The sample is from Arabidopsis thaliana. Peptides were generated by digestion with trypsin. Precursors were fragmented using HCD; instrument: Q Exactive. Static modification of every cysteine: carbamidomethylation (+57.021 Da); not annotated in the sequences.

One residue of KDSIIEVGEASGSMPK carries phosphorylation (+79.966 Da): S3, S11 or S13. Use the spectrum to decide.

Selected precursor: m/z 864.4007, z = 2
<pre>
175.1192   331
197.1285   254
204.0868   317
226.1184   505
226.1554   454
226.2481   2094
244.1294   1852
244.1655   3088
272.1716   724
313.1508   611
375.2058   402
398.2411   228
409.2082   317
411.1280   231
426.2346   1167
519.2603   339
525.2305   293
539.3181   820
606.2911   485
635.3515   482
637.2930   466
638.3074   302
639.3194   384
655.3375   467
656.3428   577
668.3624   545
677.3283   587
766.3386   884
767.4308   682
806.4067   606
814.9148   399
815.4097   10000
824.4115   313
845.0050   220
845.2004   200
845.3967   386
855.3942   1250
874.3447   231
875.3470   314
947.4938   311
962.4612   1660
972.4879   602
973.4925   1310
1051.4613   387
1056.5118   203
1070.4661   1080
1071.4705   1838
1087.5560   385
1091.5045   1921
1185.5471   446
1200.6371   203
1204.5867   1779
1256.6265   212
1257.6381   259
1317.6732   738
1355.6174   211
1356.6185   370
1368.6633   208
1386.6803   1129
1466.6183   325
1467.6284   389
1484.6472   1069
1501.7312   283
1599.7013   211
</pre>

Assigned site S3: KDS(+79.97)IIEVGEASGSMPK. Modification at S3 explains y10 at 962.4612, y11 at 1091.5045 and y12 at 1204.5867; modification at S11 does not. The fragment evidence, y10 at 962.4612, y11 at 1091.5045 and y12 at 1204.5867, agrees with S3 but not with S13.

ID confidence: 0.99
Assignments:
226.1184  b2-H2O
226.1554  y2-H2O
244.1294  b2
244.1655  y2
313.1508  b3-H3PO4
375.2058  y3
411.1280  b3
426.2346  b4-H3PO4
519.2603  y5
539.3181  b5-H3PO4
606.2911  y6
637.2930  b5
668.3624  b6-H3PO4
677.3283  y7
766.3386  b6
767.4308  b7-H3PO4
815.4097  parent-H3PO4²⁺
855.3942  parent-H2O²⁺
962.4612  y10
1051.4613  b9
1091.5045  y11
1204.5867  y12
1317.6732  y13
1466.6183  b14-H2O
1467.6284  b14-H2O+i
1484.6472  b14
1501.7312  y15-H3PO4
1599.7013  y15